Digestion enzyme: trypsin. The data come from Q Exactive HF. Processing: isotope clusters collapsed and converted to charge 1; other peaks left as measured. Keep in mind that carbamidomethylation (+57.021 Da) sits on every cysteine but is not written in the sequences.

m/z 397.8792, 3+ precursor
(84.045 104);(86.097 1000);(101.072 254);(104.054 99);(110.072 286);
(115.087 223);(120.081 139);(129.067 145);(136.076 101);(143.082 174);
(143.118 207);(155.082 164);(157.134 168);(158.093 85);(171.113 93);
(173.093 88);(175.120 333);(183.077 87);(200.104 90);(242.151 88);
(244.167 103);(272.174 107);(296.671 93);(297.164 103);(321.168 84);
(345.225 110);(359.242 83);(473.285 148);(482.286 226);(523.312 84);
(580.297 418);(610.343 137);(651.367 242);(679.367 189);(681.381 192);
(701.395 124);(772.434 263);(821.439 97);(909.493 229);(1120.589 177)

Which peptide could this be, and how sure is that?
AGGPHAEVNALR
Confidence in the match: secure, 99%

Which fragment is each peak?
84.045 imm(E-H2O)
86.097 imm(L/I)
101.072 a2
110.072 imm(H)
129.067 b2
155.082 internal GP
158.093 a3
175.120 y1
359.242 y3
473.285 y4
701.395 y6
772.434 y7
909.493 y8
1120.589 y11